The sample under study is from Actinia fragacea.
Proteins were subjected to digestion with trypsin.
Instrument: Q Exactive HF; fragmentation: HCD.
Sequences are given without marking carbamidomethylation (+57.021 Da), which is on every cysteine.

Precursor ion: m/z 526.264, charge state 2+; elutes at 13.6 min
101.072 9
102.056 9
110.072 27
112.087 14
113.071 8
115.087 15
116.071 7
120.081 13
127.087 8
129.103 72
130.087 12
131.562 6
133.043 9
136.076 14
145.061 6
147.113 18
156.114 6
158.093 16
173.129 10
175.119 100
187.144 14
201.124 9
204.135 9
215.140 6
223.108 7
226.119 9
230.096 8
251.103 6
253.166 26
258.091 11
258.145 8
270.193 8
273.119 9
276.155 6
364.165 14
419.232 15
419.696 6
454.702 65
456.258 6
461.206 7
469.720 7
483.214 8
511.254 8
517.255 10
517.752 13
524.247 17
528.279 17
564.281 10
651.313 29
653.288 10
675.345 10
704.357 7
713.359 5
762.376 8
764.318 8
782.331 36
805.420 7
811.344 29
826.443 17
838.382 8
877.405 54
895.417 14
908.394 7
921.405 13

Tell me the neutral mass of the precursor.
1050.513 Da, found by subtracting 1.00728 from the m/z and multiplying the difference by 2.

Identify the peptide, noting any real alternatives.
IREEFSDR - near certain

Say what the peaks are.
175.119: y1
877.405: b7
782.331: y6
253.166: b2-NH3
528.279: b4
524.247: y4
158.093: y1-NH3
112.087: immonium R-NH3
517.752: p-NH3^2
921.405: y7-NH3
120.081: immonium F
675.345: b5
517.255: p-H2O^2
653.288: y5
273.119: y2-NH3
102.056: immonium E
511.254: b4-NH3
762.376: b6
764.318: y6-H2O
270.193: b2
461.206: y7-NH3^2
469.720: y7^2
Probable second peptide in the scan: SGPCSSLCGK, charge 2, m/z 526.73; its peaks: b2 145.061, y1 147.113, y2 204.135, y3 364.165, y5 564.281, y6 651.313, y7 811.344, y8 908.394